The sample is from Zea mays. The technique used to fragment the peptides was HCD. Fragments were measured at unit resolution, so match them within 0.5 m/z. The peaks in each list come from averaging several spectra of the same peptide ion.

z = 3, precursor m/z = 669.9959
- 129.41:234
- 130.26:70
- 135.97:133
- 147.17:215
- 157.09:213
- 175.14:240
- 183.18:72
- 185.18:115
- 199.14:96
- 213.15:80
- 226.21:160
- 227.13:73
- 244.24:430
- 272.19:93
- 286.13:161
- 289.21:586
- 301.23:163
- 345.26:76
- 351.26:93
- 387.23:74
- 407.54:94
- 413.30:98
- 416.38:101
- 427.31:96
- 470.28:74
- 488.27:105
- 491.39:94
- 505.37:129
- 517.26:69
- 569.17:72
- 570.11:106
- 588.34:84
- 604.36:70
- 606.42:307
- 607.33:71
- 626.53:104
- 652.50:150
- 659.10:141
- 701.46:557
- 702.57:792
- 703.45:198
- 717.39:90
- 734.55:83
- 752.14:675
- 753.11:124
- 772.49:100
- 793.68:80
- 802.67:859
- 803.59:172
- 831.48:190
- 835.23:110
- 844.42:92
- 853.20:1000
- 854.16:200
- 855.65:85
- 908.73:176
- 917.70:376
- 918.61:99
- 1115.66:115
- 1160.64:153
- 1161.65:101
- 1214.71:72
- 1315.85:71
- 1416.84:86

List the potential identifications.
SSETTVSRPQYAPLSDNR (confidence 99%)

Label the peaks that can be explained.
[(147.17, "a2"), (157.09, "b2-H2O or y1-H2O"), (175.14, "y1 or b2"), (272.19, "y2-NH3"), (286.13, "b3-H2O"), (289.21, "y2"), (351.26, "y6^2+"), (488.27, "b5-H2O"), (491.39, "y4"), (569.17, "y15^3+"), (604.36, "y5"), (659.10, "y11^2+"), (701.46, "y6"), (702.57, "y12^2+"), (752.14, "y13^2+"), (772.49, "y7"), (802.67, "y14^2+"), (831.48, "b8-NH3"), (853.20, "y15^2+"), (908.73, "b17-H2O^2+ or y16-H2O^2+"), (917.70, "y16^2+ or b17^2+"), (1160.64, "y10"), (1161.65, "y10 isotope")]

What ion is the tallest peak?
The ion y15^2+ accounts for m/z 853.20: the last 15 residues (TTVSRPQYAPLSDNR), charge 2+.

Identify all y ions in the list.
y2, y4, y5, y6, y7, y10, y11, y12, y13, y14 and y15.